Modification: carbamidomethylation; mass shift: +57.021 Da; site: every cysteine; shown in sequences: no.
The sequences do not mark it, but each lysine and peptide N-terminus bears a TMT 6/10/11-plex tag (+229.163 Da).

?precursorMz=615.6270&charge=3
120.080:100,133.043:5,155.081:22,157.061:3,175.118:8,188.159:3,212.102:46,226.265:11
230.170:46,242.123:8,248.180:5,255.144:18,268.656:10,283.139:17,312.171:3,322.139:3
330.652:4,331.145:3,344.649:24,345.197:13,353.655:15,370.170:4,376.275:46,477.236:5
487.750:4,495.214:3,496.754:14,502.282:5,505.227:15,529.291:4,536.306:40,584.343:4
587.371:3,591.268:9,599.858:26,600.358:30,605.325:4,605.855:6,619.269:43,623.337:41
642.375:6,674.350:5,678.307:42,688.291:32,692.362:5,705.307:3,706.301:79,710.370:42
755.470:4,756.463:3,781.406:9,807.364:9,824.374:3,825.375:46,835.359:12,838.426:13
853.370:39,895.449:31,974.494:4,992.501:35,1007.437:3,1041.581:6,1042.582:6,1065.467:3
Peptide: DCNSFPGGASSCK
Assignment confidence: 99%
Molecular formula: C70[13C]8H123N19[15N]2O26S2
Monoisotopic mass: 1843.8599 Da
Intensity explained: 78%
Backbone bonds with an ion: 12 of 12
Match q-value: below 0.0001
Protein: Ephrin type-A receptor 2 (EPHA2, P29317)
Residues: 104-116
Precursor neutral mass: 1843.859 Da
Assignments: Imm-F 120.080, b4 706.301, internal-PGG 212.102, intact tag 230.170, y1 376.275, a5 825.375, b3 619.269, a4 678.307, y4 710.370, y3 623.337, y2 536.306, b5 853.370, y8 992.501, b4-18 688.291, y7 895.449, internal-PG 155.081, internal-PGGA 283.139, b2 505.227, y8^2+ 496.754, y6 838.426, b1 345.197, b5-18 835.359, y2^2+ 268.656, y5 781.406, Imm-C(cam) 133.043, y4-18 692.362, a2 477.236, internal-PGGAS 370.170, y8-18^2+ 487.750, y8-18 974.494, y3-18 605.325, y3^2+ 312.171, b7 1007.437

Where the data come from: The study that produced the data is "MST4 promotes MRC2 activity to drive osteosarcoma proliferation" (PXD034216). Species of origin: Homo sapiens. Conditions of this sample: strain: SaOS-2; material: osteosarcoma cells; tmt mix: MST4 overexpression and empty vector control, three replicates each. Protein cleavage by trypsin. Spectra from Orbitrap Fusion, fragmentation method HCD.